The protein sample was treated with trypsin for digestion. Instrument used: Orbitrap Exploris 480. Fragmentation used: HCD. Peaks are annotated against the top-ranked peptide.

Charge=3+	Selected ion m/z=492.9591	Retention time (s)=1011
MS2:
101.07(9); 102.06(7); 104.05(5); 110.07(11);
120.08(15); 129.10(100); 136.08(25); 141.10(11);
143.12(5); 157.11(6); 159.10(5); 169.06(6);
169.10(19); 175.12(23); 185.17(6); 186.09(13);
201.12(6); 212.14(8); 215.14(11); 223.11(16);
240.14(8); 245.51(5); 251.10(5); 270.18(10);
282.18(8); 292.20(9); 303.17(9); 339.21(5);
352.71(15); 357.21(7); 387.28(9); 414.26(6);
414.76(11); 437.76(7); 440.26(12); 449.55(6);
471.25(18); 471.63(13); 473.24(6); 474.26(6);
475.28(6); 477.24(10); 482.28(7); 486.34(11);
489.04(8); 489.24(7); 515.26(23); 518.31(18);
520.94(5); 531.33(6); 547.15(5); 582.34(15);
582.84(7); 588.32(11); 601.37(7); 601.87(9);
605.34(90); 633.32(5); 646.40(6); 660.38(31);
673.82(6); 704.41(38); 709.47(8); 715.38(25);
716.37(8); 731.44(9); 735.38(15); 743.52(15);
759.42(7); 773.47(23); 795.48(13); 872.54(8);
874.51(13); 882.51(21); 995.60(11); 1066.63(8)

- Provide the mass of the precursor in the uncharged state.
  M = (m/z − 1.00728) × 3 = 1475.855 Da.

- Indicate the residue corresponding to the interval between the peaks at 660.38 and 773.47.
  The gap amounts to 113.09; the matching residue is leucine or isoleucine (L/I) at residue mass 113.08.

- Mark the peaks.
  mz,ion
518.31,y4
605.34,y5
303.17,y5++
704.41,y6
352.71,y6++
874.51,y8
437.76,y8++
601.37,y11++
660.38,b6
773.47,b7
872.54,b8
129.10,y1-H2O
588.32,y5-NH3
212.14,b2-CH4SO
709.47,b7-CH4SO
471.63,p-CH4SO+++
270.18,int(GLV)
357.21,int(GLVS)
101.07,immonium Q
104.05,immonium M
601.87,y11++ 13C

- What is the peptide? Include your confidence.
  M(+15.99)KTILGLVSSQRK (high, 99%)

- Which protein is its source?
  Multimeric flavodoxin WrbA (DEACI_2590, A0A8S0W8M1), residues 1 to 13.

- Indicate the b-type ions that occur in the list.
  b6, b7 and b8.

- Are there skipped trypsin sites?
  2 altogether: after K2 and R12.